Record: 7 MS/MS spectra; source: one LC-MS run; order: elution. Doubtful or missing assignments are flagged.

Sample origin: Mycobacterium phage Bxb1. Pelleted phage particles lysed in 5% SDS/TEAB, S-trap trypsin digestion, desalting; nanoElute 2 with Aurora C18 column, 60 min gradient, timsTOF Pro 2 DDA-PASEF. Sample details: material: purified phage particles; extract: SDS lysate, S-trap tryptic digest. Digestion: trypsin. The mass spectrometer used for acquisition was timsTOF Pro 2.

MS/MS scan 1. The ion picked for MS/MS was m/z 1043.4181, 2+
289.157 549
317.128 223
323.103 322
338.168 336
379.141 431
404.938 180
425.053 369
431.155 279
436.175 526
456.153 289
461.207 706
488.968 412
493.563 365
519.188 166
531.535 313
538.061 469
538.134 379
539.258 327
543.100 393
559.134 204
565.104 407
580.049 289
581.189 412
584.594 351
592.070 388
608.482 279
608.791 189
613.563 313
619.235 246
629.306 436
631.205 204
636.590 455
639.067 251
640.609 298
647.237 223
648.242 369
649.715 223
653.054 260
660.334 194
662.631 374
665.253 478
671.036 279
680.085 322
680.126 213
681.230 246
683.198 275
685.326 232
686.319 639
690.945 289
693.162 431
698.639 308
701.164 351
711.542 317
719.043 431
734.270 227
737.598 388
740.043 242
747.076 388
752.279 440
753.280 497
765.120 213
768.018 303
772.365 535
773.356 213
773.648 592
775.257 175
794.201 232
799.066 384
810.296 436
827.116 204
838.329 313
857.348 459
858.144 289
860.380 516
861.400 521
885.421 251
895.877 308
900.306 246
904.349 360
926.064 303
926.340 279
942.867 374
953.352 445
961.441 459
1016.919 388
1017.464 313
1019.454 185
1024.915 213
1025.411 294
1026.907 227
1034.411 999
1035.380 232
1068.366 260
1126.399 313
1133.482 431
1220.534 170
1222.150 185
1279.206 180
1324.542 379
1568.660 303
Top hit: no peptide assigned
Observed mass: 2084.822 Da

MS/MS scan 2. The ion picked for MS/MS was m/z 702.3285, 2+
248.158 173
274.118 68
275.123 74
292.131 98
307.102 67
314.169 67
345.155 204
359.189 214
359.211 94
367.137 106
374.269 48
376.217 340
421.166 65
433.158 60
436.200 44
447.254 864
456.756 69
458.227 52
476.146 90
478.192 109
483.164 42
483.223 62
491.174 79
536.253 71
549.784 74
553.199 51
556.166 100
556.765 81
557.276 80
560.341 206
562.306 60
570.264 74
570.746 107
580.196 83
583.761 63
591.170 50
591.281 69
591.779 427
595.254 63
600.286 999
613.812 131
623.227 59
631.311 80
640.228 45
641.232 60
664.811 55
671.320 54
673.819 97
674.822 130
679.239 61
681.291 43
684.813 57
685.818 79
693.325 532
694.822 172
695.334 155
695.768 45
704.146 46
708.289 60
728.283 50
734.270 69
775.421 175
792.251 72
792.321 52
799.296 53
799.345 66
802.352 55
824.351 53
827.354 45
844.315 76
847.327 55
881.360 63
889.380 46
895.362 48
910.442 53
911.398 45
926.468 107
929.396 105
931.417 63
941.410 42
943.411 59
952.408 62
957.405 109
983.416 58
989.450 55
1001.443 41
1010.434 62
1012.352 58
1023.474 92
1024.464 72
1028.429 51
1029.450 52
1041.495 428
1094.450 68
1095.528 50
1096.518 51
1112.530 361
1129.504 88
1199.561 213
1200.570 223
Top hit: unidentified
Observed mass: 1402.642 Da

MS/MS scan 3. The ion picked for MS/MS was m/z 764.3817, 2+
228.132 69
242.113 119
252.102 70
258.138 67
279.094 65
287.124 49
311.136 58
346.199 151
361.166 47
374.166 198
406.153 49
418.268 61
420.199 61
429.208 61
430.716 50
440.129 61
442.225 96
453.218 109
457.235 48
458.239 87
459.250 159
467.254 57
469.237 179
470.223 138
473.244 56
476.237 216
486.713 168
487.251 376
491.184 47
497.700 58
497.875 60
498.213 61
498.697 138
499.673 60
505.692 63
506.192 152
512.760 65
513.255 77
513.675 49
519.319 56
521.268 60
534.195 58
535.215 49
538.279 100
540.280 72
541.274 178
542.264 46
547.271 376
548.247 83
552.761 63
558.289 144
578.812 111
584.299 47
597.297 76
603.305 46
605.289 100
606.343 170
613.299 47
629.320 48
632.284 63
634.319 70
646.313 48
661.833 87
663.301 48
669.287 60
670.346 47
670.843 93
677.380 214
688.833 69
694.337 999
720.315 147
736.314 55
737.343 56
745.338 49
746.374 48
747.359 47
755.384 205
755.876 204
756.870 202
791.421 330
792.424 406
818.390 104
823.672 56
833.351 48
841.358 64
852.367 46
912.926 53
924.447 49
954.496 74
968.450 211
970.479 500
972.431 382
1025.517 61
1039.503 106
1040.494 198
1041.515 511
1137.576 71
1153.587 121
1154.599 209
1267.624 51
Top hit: none found
Observed mass: 1526.749 Da

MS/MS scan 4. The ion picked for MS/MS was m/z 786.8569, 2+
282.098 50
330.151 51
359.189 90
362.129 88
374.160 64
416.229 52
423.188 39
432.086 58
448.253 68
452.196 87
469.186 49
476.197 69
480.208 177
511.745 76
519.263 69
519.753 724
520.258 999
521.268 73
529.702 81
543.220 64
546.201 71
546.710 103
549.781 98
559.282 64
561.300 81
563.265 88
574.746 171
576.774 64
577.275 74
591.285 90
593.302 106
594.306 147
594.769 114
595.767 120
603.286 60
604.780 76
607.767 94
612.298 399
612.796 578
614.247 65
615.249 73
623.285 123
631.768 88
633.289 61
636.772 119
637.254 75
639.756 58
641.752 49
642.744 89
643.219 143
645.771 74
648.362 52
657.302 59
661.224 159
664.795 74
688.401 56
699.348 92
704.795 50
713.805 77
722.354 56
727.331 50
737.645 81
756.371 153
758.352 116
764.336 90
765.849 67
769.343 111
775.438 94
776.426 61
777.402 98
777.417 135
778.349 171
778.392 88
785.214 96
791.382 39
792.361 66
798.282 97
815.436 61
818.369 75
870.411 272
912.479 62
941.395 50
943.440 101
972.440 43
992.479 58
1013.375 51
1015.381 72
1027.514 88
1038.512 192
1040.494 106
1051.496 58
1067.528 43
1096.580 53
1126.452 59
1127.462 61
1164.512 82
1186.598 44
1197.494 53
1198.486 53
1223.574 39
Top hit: no reliable match
Observed mass: 1571.699 Da

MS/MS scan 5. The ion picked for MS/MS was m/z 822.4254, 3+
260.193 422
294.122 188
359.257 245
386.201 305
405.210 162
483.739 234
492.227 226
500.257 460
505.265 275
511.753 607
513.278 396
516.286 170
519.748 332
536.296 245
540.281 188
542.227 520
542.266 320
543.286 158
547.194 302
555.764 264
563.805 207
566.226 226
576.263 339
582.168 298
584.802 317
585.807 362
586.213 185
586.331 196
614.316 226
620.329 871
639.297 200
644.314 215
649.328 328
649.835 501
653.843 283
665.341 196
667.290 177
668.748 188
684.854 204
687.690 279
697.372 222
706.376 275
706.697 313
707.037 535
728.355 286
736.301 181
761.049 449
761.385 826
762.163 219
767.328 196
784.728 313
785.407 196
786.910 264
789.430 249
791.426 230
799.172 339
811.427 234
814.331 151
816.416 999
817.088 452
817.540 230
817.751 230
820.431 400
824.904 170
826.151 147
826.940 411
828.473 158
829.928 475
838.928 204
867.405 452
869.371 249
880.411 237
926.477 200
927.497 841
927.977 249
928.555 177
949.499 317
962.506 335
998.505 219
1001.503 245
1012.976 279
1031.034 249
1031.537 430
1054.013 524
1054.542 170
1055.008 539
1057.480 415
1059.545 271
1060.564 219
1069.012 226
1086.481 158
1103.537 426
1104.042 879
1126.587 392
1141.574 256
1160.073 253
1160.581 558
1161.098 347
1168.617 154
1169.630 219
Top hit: no confident match
Observed mass: 2464.254 Da

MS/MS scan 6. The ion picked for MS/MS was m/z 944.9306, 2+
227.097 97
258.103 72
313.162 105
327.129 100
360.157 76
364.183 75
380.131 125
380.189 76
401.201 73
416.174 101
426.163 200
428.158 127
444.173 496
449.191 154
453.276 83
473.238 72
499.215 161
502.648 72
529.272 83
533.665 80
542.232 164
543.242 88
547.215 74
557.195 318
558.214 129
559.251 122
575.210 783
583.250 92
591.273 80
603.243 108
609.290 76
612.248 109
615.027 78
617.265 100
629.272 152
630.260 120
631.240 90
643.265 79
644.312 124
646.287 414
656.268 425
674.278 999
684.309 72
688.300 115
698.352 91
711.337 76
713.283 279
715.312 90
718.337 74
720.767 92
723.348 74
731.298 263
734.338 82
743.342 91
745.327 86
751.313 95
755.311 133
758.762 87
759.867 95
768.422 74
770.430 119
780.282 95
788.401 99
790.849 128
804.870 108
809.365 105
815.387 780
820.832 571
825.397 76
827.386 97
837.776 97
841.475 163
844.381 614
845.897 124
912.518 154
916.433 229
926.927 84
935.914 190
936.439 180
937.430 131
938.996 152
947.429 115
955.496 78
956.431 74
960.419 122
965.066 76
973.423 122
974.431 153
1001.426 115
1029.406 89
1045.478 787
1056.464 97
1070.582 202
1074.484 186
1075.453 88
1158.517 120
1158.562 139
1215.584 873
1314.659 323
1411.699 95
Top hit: EADGAMVGIETPTGSYYK
Reliability: 99%
Mods: none | Calculated mass: 1887.8560 Da | Observed mass: 1887.847 Da
Peak annotations:
| m/z | ion |
|---|---|
| 473.24 | y3 +YYK |
| 718.34 | y6 +TGS |
| 815.39 | y7 +P |
| 916.43 | y8 +T |
| 1045.48 | y9 +E |
| 1158.56 | y10 +I |
| 1215.58 | y11 +G |
| 1314.66 | y12 +V |
| 723.35 | y13++ +M |
| 444.17 | b5 |
| 575.21 | b6 +M |
| 674.28 | b7 +V |
| 731.30 | b8 +G |
| 844.38 | b9 +I |
| 973.42 | b10 +E |
| 543.24 | y4-NH3 |
| 426.16 | b5-H2O |
| 557.20 | b6-H2O |
| 656.27 | b7-H2O |
| 713.28 | b8-H2O |
| 1056.46 | b11-H2O |
| 416.17 | a5 |
| 547.22 | a6 |
| 646.29 | a7 |
| 401.20 | GIET internal |

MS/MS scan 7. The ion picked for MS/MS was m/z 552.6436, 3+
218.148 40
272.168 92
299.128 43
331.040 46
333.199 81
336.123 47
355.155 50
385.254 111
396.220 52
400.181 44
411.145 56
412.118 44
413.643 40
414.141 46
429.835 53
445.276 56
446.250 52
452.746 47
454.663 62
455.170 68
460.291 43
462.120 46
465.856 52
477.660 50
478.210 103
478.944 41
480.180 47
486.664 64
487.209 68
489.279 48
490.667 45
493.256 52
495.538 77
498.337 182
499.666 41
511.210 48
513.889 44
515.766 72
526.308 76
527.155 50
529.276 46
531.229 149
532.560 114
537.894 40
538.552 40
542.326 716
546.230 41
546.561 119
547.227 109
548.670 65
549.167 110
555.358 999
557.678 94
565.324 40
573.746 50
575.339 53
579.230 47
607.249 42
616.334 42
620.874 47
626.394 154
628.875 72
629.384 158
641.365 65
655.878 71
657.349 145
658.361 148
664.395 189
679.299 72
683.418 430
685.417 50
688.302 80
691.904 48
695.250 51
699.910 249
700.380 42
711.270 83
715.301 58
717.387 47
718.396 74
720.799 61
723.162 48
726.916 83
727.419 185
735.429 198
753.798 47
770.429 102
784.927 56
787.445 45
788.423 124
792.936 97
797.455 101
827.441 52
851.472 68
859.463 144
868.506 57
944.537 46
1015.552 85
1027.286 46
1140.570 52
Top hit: ADAAAKLFANGAGLIPR
Reliability: 99%
Mods: none | Calculated mass: 1654.9155 Da | Observed mass: 1654.909 Da
Peak annotations:
| m/z | ion |
|---|---|
| 272.17 | y2 +PR |
| 385.25 | y3 +I |
| 498.34 | y4 +L |
| 555.36 | y5 +G |
| 626.39 | y6 +A |
| 683.42 | y7 +G |
| 797.46 | y8 +N |
| 868.51 | y9 +A |
| 1015.55 | y10 +F |
| 628.88 | y12++ +KL |
| 664.40 | y13++ +A |
| 699.91 | y14++ +A |
| 735.43 | y15++ +A |
| 792.94 | y16++ +D |
| 400.18 | b5 |
| 641.37 | b7 +KL |
| 788.42 | b8 +F |
| 859.46 | b9 +A |
| 515.77 | b11++ +NG |
| 851.47 | y9-NH3 |
| 655.88 | y13-NH3++ |
| 726.92 | y15-NH3++ |
| 1140.57 | b13-H2O |
| 460.29 | AKLF internal |